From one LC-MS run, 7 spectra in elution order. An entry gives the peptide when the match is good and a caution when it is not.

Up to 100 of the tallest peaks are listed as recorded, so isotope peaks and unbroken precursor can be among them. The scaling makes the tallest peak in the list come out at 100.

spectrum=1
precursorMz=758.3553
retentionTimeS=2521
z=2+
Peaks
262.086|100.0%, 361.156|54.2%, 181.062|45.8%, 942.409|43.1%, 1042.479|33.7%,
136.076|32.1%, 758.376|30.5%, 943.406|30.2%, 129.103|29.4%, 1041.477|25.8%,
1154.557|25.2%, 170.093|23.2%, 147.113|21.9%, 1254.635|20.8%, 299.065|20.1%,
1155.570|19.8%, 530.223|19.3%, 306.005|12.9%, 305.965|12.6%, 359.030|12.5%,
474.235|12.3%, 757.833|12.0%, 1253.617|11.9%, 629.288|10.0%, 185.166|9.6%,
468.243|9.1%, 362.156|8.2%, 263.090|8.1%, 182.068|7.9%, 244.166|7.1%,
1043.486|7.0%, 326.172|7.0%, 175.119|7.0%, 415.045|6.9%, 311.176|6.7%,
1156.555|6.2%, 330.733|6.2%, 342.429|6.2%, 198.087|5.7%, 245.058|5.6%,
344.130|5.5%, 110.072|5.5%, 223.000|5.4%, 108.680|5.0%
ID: NM(ox)VLVTDEESAYK isolated at M+1, probability 99%
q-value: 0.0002
Labelled peaks: y1-18 at 129.103; imm. Y at 136.076; y1 at 147.113; b2-64 at 198.087; b2-17 at 245.058; b2 at 262.086; b2 13C at 263.090; b3-17 at 344.130; b3 at 361.156; b3 13C at 362.156; y4 at 468.243; b4 at 474.235; y8 at 942.409; y8 13C at 943.406; y9 at 1041.477; y9 13C at 1042.479; y9 13C2 at 1043.486; y10 at 1154.557; y10 13C at 1155.570; y11 at 1253.617

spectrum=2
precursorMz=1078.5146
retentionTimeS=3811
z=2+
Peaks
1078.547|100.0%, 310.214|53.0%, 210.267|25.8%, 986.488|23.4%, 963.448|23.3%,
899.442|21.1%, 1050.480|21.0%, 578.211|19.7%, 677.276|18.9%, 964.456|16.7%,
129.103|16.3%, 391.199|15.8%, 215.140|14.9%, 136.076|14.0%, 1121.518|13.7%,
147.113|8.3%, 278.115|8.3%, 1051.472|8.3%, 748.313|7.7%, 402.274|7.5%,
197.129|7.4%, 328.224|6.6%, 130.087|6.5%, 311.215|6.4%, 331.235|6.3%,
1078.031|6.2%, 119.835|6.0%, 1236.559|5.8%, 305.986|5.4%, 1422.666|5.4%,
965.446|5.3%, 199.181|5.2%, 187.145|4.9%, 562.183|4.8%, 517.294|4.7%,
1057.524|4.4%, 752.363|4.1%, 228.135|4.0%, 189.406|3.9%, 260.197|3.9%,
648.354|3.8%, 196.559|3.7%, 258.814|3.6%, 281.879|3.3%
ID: LTIINDSYNASPDSM(ox)DAALK isolated at M+1, probability 95%
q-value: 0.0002
Labelled peaks: y1-18 at 129.103; y1-17 at 130.087; imm. Y at 136.076; y1 at 147.113; a2 at 187.145; b2-18 at 197.129; b2 at 215.140; internal IN at 228.135; y2 at 260.197; internal YN at 278.115; b3-18 at 310.214; b3-18 13C at 311.215; b3 at 328.224; y3 at 331.235; y4 at 402.274; y5 at 517.294; internal PDSM(ox)D at 562.183; y9 at 963.448; y9 13C at 964.456; y10-64 at 986.488; y10 at 1050.480; y11-64 at 1057.524; y11 at 1121.518

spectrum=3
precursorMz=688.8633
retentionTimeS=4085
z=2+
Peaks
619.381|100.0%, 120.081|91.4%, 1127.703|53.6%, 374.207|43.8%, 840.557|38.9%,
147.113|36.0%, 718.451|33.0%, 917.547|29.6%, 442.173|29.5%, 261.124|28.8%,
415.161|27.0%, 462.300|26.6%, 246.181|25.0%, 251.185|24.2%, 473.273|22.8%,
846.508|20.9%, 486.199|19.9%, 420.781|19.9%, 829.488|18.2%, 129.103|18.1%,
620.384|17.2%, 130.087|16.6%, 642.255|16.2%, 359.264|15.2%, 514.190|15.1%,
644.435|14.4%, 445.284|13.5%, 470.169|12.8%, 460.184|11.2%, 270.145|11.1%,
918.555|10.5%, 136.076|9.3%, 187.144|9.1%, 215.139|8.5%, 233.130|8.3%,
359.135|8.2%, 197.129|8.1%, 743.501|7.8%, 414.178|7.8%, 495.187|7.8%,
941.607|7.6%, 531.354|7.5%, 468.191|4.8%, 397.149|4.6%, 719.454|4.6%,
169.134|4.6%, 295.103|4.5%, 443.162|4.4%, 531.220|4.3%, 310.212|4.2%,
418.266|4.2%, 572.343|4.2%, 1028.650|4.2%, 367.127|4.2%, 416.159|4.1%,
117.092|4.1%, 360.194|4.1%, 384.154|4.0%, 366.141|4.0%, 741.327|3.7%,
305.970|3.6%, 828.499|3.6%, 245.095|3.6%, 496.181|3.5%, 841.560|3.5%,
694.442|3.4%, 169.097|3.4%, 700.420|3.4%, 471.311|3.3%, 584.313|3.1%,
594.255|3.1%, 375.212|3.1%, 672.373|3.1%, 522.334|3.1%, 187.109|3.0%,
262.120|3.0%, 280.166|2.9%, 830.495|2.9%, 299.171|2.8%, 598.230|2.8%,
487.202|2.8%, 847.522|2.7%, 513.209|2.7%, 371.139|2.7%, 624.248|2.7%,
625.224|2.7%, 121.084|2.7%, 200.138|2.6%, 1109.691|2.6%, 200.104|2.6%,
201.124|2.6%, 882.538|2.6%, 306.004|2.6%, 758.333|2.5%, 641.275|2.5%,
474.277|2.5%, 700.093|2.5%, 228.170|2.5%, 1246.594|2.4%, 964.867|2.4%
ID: FD(-h2o)NTAQVPYLVK, probability 85%
Mass error: -1.1 ppm
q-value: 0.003
Labelled peaks: imm. F at 120.081; imm. F 13C at 121.084; y1-18 at 129.103; y1-17 at 130.087; imm. Y at 136.076; y1 at 147.113; internal VP-28 at 169.134; internal VP at 197.129; internal AQ at 200.104; y2-18 at 228.170; internal PY-28 at 233.130; b2 at 245.095; y2 at 246.181; internal PY at 261.124; internal AQV at 299.171; b3 at 359.135; y3 at 359.264; internal VPY at 360.194; internal PYL at 374.207; internal PYL 13C at 375.212; internal D(-h2o)NTA at 384.154; b4-18 at 442.173; b4 at 460.184; internal VPYL at 473.273; internal VPYL 13C at 474.277; b5-18 at 513.209; b5-17 at 514.190; y4 at 522.334; b5 at 531.220; y5 at 619.381; y5 13C at 620.384; b6-18 at 641.275; b6-17 at 642.255; y6 at 718.451; y6 13C at 719.454; b7-17 at 741.327; y7-17 at 829.488; y7-17 13C at 830.495; y7 at 846.508; y8 at 917.547; y8 13C at 918.555

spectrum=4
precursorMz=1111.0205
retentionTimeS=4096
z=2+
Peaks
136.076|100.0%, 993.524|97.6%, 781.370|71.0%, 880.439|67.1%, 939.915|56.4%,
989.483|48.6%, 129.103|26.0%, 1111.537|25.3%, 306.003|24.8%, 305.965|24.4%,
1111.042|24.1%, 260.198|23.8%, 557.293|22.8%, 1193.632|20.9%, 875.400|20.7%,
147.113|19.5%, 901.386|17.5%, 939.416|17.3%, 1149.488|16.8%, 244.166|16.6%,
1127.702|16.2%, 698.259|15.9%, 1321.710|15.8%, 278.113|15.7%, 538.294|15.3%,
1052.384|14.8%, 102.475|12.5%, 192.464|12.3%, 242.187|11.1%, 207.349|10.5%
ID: YNN(deam)SYEQQSIIVNEYDIK, probability 55%; YNNSYEQQSIIVNEYDIK isolated at M+1, probability 15%; YNNSYEQ(deam)QSIIVNEYDIK, probability 15%
The 1 Da shift has two readings: isotope or deamidation.
Labelled peaks, assuming the first: y1-18 at 129.103; imm. Y at 136.076; y1 at 147.113; y2-18 at 242.187; y2 at 260.198; b2 at 278.113; y6 at 781.370; y7 at 880.439; y8 at 993.524; y10 at 1193.632; y11 at 1321.710

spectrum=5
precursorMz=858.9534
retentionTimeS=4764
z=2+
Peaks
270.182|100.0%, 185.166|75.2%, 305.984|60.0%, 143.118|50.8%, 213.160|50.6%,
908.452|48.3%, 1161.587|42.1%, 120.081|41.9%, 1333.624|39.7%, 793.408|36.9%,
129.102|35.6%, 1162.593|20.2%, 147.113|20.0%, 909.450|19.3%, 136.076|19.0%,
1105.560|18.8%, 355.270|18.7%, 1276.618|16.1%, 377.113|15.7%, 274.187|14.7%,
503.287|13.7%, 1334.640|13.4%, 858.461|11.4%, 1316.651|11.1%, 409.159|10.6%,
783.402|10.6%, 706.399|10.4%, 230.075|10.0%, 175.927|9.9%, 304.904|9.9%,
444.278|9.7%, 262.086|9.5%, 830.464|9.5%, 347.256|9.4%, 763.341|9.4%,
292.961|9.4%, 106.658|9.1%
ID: IVGIGN(deam)GPVDSFNNALK isolated at M+1, probability 85%
Labelled peaks: imm. F at 120.081; y1-18 at 129.102; y1 at 147.113; a2 at 185.166; b2 at 213.160; b3 at 270.182; y6 at 706.399; y7 at 793.408; y8 at 908.452; y8 13C at 909.450; y11 at 1161.587; y11 13C at 1162.593; y12 at 1276.618; y13 at 1333.624

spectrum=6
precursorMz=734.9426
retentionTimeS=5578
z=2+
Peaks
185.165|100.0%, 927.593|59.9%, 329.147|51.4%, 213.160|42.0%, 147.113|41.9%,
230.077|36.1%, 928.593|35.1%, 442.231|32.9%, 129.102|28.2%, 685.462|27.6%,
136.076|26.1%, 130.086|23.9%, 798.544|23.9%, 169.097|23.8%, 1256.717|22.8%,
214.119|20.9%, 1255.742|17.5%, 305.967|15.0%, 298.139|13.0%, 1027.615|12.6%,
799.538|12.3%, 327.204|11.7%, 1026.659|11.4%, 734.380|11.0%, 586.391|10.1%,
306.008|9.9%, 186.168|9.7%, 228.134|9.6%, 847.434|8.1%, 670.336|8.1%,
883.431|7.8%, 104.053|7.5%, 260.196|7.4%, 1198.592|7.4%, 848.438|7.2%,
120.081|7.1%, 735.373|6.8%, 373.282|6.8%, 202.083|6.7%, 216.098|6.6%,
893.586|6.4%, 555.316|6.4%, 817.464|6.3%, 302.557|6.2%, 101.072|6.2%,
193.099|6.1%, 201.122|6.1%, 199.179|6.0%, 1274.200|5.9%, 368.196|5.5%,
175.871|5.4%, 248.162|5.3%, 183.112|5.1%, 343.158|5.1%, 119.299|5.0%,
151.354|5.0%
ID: LVNDVELVNVLIK isolated at M+1, probability 99%
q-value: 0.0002
Labelled peaks: y1-18 at 129.102; y1-17 at 130.086; y1 at 147.113; a2 at 185.165; a2 13C at 186.168; internal ND-28 at 202.083; b2 at 213.160; internal VN at 214.119; internal ND at 230.077; y2 at 260.196; b3 at 327.204; internal VND at 329.147; y3 at 373.282; b4 at 442.231; y5 at 586.391; b6 at 670.336; y6 at 685.462; y7 at 798.544; y8 at 927.593; y8 13C at 928.593; y9 at 1026.659; y11 at 1255.742

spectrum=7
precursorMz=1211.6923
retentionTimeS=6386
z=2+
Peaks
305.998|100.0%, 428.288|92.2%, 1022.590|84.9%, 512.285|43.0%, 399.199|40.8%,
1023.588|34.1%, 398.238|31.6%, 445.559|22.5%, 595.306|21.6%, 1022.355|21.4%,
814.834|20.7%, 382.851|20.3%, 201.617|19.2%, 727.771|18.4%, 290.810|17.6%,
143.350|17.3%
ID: GVQLVIDAVLDYLPAPTDIPAIK isolated at M+1, probability 60%
Labelled peaks: b4 at 398.238; y4 at 428.288; internal PAPTDI at 595.306; y10 at 1022.590; y10 13C at 1023.588

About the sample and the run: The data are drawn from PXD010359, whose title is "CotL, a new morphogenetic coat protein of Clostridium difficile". Material from Clostridioides difficile 630 was analysed. The sample: strain: 630; material: spores; extract: total spore proteins, urea 8 M. Proteins were subjected to digestion with trypsin. MS/MS on Q Exactive HF, fragmentation by HCD.